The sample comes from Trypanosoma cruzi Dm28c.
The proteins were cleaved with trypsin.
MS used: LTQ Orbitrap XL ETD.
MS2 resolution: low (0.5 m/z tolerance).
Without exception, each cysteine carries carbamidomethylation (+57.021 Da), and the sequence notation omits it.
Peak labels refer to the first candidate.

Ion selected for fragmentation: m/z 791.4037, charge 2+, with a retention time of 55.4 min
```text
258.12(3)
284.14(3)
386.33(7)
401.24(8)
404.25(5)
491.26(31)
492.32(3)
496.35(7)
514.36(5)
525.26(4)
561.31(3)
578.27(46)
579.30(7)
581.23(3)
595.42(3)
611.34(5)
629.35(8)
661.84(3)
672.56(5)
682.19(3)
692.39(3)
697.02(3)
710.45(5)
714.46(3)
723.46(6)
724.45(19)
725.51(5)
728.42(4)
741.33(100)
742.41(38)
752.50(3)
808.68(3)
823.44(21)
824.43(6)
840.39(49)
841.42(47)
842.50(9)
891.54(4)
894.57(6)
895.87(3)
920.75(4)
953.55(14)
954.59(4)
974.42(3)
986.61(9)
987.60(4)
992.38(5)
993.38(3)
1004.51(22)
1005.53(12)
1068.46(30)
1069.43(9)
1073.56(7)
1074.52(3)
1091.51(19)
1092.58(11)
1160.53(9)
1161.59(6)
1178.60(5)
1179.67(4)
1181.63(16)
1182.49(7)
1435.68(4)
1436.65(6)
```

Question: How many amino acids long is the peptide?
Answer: 14 amino acid residues.

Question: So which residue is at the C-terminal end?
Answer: The residue is lysine (K).

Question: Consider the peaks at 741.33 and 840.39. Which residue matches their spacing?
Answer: A difference of 99.06 is observed; it matches valine (V), residue mass 99.07.

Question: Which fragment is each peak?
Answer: y6 = 741.33; y7 = 840.39; y5 = 578.27; y4 = 491.26; y9 = 1068.46; b9 = 1004.51; b8-18 = 823.44; b7-18 = 724.45; b10 = 1091.51; y10 = 1181.63; y8 = 953.55; b9 isotope = 1005.53; b10 isotope = 1092.58; b9-18 = 986.61; y9 isotope = 1069.43; b11-18 = 1160.53; b6 = 629.35; b4 = 401.24; y5 isotope = 579.30; b10-18 = 1073.56; b5-18 = 496.35; y10 isotope = 1182.49; b11-18 isotope = 1161.59; b8-18 isotope = 824.43; b7-18 isotope = 725.51; b5 = 514.36; b6-18 = 611.34; y3 = 404.25; b11 = 1178.60; y8 isotope = 954.59; b9-18 isotope = 987.60; b13 = 1435.68; b11 isotope = 1179.67; b10-18 isotope = 1074.52; b3-18 = 284.14; a7 = 714.46; y5-17 = 561.31; y2-17 = 258.12; y4 isotope = 492.32

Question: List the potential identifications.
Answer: ATEVLDLVYSSEQK, probability 0.99

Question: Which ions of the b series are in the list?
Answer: b4, b5, b6, b9, b10, b11 and b13.

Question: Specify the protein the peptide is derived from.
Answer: Importin N-terminal domain-containing protein (TCDM_07317, V5BAA2), residues 315 to 328.

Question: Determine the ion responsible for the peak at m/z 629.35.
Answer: Ion: b6. m/z: 629.35. Corresponds to the first 6 residues (ATEVLD), charge 1+.